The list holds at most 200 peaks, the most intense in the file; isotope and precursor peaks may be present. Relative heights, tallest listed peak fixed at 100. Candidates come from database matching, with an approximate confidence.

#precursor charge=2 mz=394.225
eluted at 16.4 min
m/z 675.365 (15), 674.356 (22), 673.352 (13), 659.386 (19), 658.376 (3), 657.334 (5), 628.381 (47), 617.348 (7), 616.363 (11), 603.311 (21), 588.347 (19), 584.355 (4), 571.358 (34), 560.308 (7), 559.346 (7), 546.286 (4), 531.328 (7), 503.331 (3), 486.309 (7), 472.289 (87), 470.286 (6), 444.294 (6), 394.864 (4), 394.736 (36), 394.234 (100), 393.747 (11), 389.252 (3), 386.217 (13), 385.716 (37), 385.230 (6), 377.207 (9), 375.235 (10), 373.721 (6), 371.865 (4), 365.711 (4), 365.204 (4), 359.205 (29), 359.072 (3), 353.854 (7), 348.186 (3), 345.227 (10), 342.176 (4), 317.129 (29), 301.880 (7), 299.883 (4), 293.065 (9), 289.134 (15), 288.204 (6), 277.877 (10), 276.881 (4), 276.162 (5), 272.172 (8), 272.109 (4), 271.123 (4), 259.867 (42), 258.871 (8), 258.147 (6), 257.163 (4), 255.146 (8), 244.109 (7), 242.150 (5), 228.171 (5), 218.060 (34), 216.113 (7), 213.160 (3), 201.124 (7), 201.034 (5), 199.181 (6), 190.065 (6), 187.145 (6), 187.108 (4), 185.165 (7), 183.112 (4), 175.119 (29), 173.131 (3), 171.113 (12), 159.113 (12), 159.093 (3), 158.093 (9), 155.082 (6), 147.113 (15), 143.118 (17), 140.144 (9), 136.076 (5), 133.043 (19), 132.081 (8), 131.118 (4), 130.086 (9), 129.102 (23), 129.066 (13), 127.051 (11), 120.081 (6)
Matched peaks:
- b2, 129.066
- y1-NH3, 158.093
- y1, 175.119
- y5-H2O++, 257.163
- y2, 288.204
- y3, 345.227
- y8++, 365.711
- parent-NH3++, 385.716
- parent-NH3++ 13C, 386.217
- y4, 444.294
- y5, 531.328
- y6, 588.347
- y7, 659.386
Putative IDs:
  GAAGSVGLR (confidence 99%)
Calculated monoisotopic mass: 786.4348 Da | Share of listed intensity explained: 15% | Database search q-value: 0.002 | Residues the ladder does not order: none

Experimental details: Proteins were subjected to digestion with trypsin. These are HCD spectra acquired on LTQ Orbitrap Elite.